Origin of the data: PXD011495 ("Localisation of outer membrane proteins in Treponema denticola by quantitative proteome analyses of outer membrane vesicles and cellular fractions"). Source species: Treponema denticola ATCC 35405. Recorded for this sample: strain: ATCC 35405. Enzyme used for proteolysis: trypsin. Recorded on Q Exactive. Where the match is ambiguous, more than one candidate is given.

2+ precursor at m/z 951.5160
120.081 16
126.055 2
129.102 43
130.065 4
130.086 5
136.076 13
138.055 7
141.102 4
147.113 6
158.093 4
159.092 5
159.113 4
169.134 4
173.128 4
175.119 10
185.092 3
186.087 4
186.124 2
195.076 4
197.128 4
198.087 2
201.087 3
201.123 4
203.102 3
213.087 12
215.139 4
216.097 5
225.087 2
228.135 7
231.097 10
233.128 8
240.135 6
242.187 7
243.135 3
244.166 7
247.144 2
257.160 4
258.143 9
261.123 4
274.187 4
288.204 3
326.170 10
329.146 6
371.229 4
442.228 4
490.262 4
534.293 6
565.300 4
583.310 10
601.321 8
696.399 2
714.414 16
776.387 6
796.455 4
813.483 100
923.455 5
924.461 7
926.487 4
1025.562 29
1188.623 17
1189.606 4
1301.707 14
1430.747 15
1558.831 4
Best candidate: ETIKELYPDPLLSERV
Estimated confidence: 99%
Elemental formula: C86H140N20O28 | Calculated monoisotopic mass: 1901.0146 Da | Intensity explained: 60% | Bond coverage: 9 of 15 | Protein match: Peptidase, M16 family (TDE_1865, Q73LJ7) | Location: 1002-1017
Fragment annotation: 274.19 is y2 | 490.26 is y4 | 813.48 is y7 | 1025.56 is y9 | 1188.62 is y10 | 1301.71 is y11 | 1430.75 is y12 | 1558.83 is y13 | 231.10 is b2 | 601.32 is b5 | 257.16 is y2-NH3 | 796.46 is y7-NH3 | 213.09 is b2-H2O | 326.17 is b3-H2O | 583.31 is b5-H2O | 696.40 is b6-H2O | 203.10 is a2 | 173.13 is internal-LS-CO | 197.13 is internal-TI-H2O | 201.12 is internal-LS | 215.14 is internal-TI | 233.13 is internal-YP-CO | 240.14 is internal-KE-H2O | 242.19 is internal-IK | 243.14 is internal-EL | 258.14 is internal-KE | 261.12 is internal-YP | 371.23 is internal-IKE | 534.29 is internal-KELY | 136.08 is imm(Y)